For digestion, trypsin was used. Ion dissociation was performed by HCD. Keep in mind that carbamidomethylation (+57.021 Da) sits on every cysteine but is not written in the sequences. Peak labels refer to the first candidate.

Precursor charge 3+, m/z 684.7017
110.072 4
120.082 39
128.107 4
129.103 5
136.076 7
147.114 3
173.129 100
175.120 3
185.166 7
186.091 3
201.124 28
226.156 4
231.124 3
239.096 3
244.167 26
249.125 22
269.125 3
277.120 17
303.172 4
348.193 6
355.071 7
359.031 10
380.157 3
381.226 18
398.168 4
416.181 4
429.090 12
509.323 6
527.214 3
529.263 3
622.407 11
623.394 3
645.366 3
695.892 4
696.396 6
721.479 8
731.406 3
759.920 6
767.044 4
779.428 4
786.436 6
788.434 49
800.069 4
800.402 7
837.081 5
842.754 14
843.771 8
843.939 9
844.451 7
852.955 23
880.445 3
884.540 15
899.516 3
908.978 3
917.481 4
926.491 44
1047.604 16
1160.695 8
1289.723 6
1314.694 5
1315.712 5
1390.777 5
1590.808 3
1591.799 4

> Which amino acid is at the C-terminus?
K, that is, lysine.

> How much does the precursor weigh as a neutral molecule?
Take the m/z, subtract 1.00728, multiply what remains by 3, and you get 2051.083 Da.

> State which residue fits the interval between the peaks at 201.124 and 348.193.
Peak-to-peak difference 147.069; matches phenylalanine (F), residue mass 147.068.

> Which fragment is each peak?
y1 +K 147.114
y2 +P 244.167
y3 +H 381.226
y4 +K 509.323
y5 +L 622.407
y6 +V 721.479
y7 +Y 884.540
y8 +Y 1047.604
y9 +L 1160.695
y10 +E 1289.723
y10++ 645.366
y11 +T 1390.777
y11++ 695.892
y12++ +A 731.406
y13++ +G 759.920
y14++ +G 788.434
y15++ +E 852.955
y16++ +F 926.491
b2 +SI 201.124
b3 +F 348.193
y1-H2O 129.103
y2-H2O 226.156
y14-H2O++ 779.428
y15-NH3++ 844.451
y16-H2O++ 917.481
a2 173.129
internal-FE-CO 249.125
internal-FE 277.120
immonium H 110.072
immonium F 120.082
immonium Y 136.076
y11++ M+1 696.396

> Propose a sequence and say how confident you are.
SIFEGGATELYYVLKHPK (prob. 99%)